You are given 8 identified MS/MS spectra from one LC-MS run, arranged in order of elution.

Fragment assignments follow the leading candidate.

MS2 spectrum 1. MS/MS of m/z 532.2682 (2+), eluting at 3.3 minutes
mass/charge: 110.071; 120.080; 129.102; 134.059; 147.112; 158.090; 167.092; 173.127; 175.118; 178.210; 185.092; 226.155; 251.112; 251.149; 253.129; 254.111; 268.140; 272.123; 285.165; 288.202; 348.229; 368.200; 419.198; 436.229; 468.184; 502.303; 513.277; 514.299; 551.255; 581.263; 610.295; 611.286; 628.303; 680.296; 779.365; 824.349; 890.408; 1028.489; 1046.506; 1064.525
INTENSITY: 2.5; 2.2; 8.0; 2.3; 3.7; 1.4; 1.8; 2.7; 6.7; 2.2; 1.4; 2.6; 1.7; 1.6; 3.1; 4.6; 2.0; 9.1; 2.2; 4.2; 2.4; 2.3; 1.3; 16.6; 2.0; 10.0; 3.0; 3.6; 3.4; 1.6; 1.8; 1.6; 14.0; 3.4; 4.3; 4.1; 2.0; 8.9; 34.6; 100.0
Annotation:
175.118 y1
436.229 y3
551.255 y4
680.296 y5
779.365 y6
285.165 b2
513.277 b4
628.303 b5
158.090 y1-NH3
419.198 y3-NH3
268.140 b2-NH3
610.295 b5-H2O
120.080 Imm-F
Top candidate: QRVEDFNR (prob. 99%)
Mass error: +1.1 ppm
Cleavages seen: 5 of 7
Order not shown by the fragments: Q1-R2, F6-N7

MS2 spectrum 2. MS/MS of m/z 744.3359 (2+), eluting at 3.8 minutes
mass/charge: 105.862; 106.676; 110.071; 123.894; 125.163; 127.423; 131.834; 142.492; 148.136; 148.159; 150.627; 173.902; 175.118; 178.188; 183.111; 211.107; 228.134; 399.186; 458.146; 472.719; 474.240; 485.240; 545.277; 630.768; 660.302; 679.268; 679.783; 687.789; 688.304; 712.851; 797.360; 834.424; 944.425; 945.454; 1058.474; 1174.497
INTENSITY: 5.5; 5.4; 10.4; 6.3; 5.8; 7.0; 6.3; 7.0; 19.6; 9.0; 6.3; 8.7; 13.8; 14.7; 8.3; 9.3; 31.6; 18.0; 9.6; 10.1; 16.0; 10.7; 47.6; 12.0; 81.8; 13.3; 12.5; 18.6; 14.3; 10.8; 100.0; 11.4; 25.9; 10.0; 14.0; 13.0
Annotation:
175.118 y1
474.240 y4
545.277 y5
660.302 y6
797.360 y7
399.186 y7^2
944.425 y8
472.719 y8^2
1058.474 y9
630.768 y11^2
687.789 y12^2
228.134 b2
211.107 b2-NH3
110.071 Imm-H
Top candidate: LNSDNFHDANANR (prob. 99%)
Mass error: +1.6 ppm
Cleavages seen: 9 of 12
Order not shown by the fragments: S3-D4, N10-N12

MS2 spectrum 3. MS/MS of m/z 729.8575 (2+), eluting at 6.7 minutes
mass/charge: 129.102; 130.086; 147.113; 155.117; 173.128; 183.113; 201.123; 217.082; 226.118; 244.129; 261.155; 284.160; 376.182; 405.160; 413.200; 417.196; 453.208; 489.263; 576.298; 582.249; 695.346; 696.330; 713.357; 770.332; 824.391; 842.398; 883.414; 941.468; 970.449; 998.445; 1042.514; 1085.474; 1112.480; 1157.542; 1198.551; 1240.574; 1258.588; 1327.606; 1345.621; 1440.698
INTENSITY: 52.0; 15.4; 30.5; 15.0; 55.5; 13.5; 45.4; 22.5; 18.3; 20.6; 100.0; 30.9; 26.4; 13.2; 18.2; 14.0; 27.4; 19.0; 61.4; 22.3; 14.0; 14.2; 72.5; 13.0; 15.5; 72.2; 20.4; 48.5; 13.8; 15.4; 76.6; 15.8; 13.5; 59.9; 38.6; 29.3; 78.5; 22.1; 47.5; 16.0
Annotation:
147.113 y1
261.155 y2
376.182 y3
489.263 y4
576.298 y5
713.357 y6
842.398 y7
941.468 y8
1042.514 y9
1157.542 y10
1258.588 y11
1345.621 y12
201.123 b2
417.196 b4
883.414 b8
970.449 b9
1198.551 b11
129.102 y1-H2O
130.086 y1-NH3
244.129 y2-NH3
695.346 y6-H2O
696.330 y6-NH3
824.391 y7-H2O
1240.574 y11-H2O
1327.606 y12-H2O
183.113 b2-H2O
284.160 b3-H2O
173.128 a2
217.082 internal TD
405.160 internal STDT
453.208 internal VEHS
Top candidate: LSTDTVEHSLDNK (prob. 99%)
Mass error: +0.4 ppm
Cleavages seen: 12 of 12
Order not shown by the fragments: none

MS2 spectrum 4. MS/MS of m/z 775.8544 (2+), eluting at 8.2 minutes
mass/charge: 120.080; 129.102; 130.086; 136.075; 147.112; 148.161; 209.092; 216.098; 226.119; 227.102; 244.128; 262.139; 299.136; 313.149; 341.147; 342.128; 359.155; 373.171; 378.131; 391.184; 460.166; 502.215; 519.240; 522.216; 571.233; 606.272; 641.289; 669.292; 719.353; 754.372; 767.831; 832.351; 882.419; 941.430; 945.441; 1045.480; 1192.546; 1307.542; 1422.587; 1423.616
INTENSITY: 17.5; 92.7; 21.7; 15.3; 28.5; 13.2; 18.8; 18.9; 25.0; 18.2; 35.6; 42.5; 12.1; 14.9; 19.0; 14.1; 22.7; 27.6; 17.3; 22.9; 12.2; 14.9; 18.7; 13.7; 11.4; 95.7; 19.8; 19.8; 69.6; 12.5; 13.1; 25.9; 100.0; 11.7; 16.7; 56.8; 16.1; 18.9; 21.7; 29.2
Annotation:
147.112 y1
262.139 y2
391.184 y3
519.240 y4
606.272 y5
719.353 y6
882.419 y7
1045.480 y8
1192.546 y9
244.128 b2
359.155 b3
669.292 b5
832.351 b6
945.441 b7
129.102 y1-H2O
130.086 y1-NH3
373.171 y3-H2O
502.215 y4-NH3
226.119 b2-H2O
227.102 b2-NH3
341.147 b3-H2O
342.128 b3-NH3
641.289 a5
216.098 internal SQ
378.131 internal DDF
460.166 internal SQED
120.080 Imm-F
136.075 Imm-Y
Top candidate: KDDFYYLSQEDK (prob. 99%)
Mass error: +0.4 ppm
Cleavages seen: 10 of 11
Order not shown by the fragments: K1-D2

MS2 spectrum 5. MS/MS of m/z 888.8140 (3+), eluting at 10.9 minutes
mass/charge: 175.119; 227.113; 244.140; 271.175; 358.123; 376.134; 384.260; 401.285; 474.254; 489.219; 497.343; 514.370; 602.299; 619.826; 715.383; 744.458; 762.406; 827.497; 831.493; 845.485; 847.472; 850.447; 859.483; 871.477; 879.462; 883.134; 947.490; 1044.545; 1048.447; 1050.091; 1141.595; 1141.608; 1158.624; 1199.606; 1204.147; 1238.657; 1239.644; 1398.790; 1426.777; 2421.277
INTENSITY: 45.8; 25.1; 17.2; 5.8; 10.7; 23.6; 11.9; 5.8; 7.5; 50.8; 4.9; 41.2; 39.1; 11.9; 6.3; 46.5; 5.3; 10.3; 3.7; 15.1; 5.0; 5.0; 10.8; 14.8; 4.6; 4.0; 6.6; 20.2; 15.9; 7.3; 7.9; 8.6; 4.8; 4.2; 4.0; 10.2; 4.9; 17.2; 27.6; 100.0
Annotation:
175.119 y1
850.447 y8
947.490 y9
474.254 y9^2
1044.545 y10
1141.595 y11
1238.657 y12
619.826 y12^2
2421.277 y23
244.140 b2
1426.777 b13
762.406 b14^2
859.483 b16^2
227.113 b2-NH3
1199.606 b11-NH3
1398.790 a13
883.134 prec-NH3^3
Top candidate: SRPPEERPPGLPLPPPPPSSSAVFR (prob. 90%)
Mass error: +0.7 ppm
Cleavages seen: 7 of 24
Order not shown by the fragments: S1-R2, P3-L13, P18-F24

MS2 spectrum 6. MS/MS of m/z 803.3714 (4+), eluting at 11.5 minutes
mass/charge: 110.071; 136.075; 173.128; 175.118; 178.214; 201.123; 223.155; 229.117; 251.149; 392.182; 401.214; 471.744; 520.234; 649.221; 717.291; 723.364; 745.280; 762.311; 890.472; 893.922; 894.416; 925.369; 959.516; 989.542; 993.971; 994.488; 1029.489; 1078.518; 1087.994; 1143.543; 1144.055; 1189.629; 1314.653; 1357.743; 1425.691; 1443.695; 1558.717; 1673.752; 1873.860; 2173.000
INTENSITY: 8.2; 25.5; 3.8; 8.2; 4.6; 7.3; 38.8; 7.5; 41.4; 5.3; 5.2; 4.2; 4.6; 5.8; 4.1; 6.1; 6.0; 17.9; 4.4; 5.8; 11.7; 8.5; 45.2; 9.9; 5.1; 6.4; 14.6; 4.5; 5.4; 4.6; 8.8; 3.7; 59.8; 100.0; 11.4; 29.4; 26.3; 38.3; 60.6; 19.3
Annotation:
175.118 y1
401.214 y3
959.516 y8
1314.653 y11
1443.695 y12
1558.717 y13
1673.752 y14
893.922 y15^2
1873.860 y16
993.971 y17^2
1029.489 y18^2
2173.000 y19
1143.543 y20^2
649.221 b6
762.311 b7
925.369 b8
471.744 y8-NH3^2
1425.691 y12-H2O
745.280 b7-NH3
173.128 internal LS-CO
201.123 internal LS
229.117 internal LD
392.182 internal YLD
110.071 Imm-H
136.075 Imm-Y
894.416 y15^2+i
Top candidate: C[Carbamidomethyl]SASENLYLDALSLDDEPEEPPAHRPER (prob. 99%)
Mass error: -0.2 ppm
Cleavages seen: 15 of 27
Order not shown by the fragments: C1-N6, P18-E20, P21-R25, P26-E27

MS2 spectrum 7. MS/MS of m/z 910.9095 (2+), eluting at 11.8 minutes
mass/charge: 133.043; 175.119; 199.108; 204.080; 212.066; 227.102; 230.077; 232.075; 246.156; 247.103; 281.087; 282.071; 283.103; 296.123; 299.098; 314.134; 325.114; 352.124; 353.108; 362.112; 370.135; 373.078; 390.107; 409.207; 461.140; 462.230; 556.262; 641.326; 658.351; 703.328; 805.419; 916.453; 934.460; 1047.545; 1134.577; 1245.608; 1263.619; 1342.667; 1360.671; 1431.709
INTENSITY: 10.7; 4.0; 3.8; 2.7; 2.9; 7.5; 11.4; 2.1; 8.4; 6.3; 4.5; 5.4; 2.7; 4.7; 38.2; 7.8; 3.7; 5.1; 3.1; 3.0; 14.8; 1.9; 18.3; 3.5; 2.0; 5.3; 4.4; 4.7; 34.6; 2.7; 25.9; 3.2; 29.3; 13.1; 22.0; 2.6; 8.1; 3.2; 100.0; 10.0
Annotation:
175.119 y1
246.156 y2
462.230 y4
658.351 y6
805.419 y7
934.460 y8
1047.545 y9
1134.577 y10
1263.619 y11
1360.671 y12
1431.709 y13
230.077 b2
390.107 b3
461.140 b4
641.326 y6-NH3
916.453 y8-H2O
1245.608 y11-H2O
1342.667 y12-H2O
212.066 b2-H2O
373.078 b3-NH3
362.112 a3
199.108 internal PE-CO
204.080 internal C[Carbamidomethyl]A-CO
227.102 internal PE
232.075 internal C[Carbamidomethyl]A
296.123 internal PES-H2O
314.134 internal PES
556.262 internal PESIE
703.328 internal PESIEF
133.043 Imm-C(cam)
Top candidate: DNC[Carbamidomethyl]APESIEFPVSEAR (prob. 99%)
Mass error: -0.1 ppm
Cleavages seen: 12 of 15
Order not shown by the fragments: D1-N2, P11-V12, S13-E14

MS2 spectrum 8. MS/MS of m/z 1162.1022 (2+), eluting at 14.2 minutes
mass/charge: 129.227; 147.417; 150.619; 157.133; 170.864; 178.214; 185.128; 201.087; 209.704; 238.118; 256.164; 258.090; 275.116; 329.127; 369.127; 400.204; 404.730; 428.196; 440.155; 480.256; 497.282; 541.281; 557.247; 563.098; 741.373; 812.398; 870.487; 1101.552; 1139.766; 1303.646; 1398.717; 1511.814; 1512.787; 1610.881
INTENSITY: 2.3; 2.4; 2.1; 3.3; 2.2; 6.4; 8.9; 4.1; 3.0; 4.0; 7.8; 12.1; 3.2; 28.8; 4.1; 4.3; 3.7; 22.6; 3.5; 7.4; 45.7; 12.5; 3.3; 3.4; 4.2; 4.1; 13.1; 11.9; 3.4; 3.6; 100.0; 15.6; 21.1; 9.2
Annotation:
497.282 y4
870.487 y7
1101.552 y9
1398.717 y12
1511.814 y13
1610.881 y14
185.128 b2
256.164 b3
812.398 b8
480.256 y4-NH3
157.133 a2
201.087 internal AE
258.090 internal PC[Carbamidomethyl]
329.127 internal PC[Carbamidomethyl]A
428.196 internal PC[Carbamidomethyl]AV
541.281 internal PC[Carbamidomethyl]AVL
Top candidate: ALAEPC[Carbamidomethyl]AVLPTVC[Carbamidomethyl]APYIPPQR (prob. 90%)
Mass error: +1.5 ppm
Cleavages seen: 8 of 20
Order not shown by the fragments: A1-L2, E4-A7, P10-V12, C13-A14, P15-I17, P18-R21

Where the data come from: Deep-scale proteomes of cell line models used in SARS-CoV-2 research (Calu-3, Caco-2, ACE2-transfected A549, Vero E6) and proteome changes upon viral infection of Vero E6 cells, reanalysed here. The protease used was trypsin. The instrument in this experiment was Orbitrap Fusion Lumos.